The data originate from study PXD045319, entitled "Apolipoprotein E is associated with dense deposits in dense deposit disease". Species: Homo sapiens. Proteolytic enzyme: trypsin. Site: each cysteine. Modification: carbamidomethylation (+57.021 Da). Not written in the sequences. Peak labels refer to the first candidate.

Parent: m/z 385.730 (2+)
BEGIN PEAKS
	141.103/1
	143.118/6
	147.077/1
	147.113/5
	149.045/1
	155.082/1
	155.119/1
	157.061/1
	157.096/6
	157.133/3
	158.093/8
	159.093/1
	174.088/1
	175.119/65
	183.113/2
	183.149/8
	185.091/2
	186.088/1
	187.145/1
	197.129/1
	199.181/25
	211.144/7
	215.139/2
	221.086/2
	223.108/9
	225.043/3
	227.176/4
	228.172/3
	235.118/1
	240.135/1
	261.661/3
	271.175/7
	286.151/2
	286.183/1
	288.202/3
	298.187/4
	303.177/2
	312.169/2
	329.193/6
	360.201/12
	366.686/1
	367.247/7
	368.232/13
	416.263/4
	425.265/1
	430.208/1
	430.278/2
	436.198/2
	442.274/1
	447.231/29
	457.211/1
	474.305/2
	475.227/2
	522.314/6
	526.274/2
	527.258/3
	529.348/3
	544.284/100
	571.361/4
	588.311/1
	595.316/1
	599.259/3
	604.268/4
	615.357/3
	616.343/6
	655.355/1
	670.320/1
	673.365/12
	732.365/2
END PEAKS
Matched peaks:
  175.119 y1+
  303.177 y2+
  360.201 y3+
  447.231 y4+
  544.284 y5+
  227.176 b2+
  158.093 y1-NH3+
  286.151 y2-NH3+
  430.208 y4-NH3+
  526.274 y5-H2O+
  527.258 y5-NH3+
  199.181 a2+
  157.096 internal-PS-CO
  183.149 internal-LP-CO
  185.091 internal-PS
  186.088 internal-GQ
  211.144 internal-LP
Peptide: LLPSGQR (prob. 99%)
Modified residues: none
Elemental formula: C33H59N11O10
Monoisotopic mass: 769.4446 Da
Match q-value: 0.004
Measured neutral mass: 769.445 Da
Residues whose order the peaks leave open: none